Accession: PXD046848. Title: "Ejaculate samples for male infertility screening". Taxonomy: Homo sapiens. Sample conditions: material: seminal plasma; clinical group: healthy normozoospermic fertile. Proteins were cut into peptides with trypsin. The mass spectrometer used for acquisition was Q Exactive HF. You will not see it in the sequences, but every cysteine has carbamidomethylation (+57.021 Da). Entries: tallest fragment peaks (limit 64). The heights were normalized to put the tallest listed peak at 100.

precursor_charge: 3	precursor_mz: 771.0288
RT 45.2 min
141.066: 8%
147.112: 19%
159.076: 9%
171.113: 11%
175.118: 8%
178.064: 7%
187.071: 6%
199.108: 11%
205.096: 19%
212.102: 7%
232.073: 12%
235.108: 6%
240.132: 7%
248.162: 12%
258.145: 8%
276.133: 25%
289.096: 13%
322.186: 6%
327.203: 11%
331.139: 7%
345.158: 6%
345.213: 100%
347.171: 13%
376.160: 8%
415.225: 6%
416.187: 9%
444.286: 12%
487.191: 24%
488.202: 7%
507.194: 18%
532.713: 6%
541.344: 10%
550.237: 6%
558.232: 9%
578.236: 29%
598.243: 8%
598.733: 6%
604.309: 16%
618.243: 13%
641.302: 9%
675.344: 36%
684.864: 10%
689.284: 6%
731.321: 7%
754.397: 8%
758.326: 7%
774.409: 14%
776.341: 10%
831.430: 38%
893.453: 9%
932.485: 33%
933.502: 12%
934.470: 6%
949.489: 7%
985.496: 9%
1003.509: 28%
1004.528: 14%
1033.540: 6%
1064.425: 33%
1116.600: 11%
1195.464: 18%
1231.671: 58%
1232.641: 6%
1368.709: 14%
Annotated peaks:
| m/z | ion |
|---|---|
| 147.112 | y1 +K |
| 248.162 | y2 +T |
| 345.213 | y3 +P |
| 444.286 | y4 +V |
| 604.309 | y5 +C |
| 675.344 | y6 +A |
| 774.409 | y7 +V |
| 831.430 | y8 +G |
| 932.485 | y9 +T |
| 1003.509 | y10 +A |
| 1116.600 | y11 +L |
| 205.096 | b2 +FG |
| 276.133 | b3 +A |
| 347.171 | b4 +A |
| 507.194 | b5 +C |
| 578.236 | b6 +A |
| 776.341 | b8 +PT |
| 1064.425 | b10 +CQ |
| 1195.464 | b11 +M |
| 327.203 | y3-H2O |
| 985.496 | y10-H2O |
| 758.326 | b8-H2O |
| 141.066 | internal-TG-H2O |
| 159.076 | internal-TG |
| 171.113 | internal-VA |
| 199.108 | internal-PT |
| 232.073 | internal-AC |
| 240.132 | internal-TGV-H2O |
| 258.145 | internal-TGV |
| 289.096 | internal-CQ |
| 731.321 | internal-PTCQML |
Sequences that fit:
1. FGAACAPTCQMLATGVACVPTK 0.99
Calculated monoisotopic mass: 2310.0629 Da; Share of listed intensity explained: 64%; Backbone bonds with an ion: 18 of 21; Protein: Mucin-6 (MUC6, Q6W4X9); Protein's organism: Homo sapiens; Stretches of unproven order: F1-G2, P7-T8, C9-Q10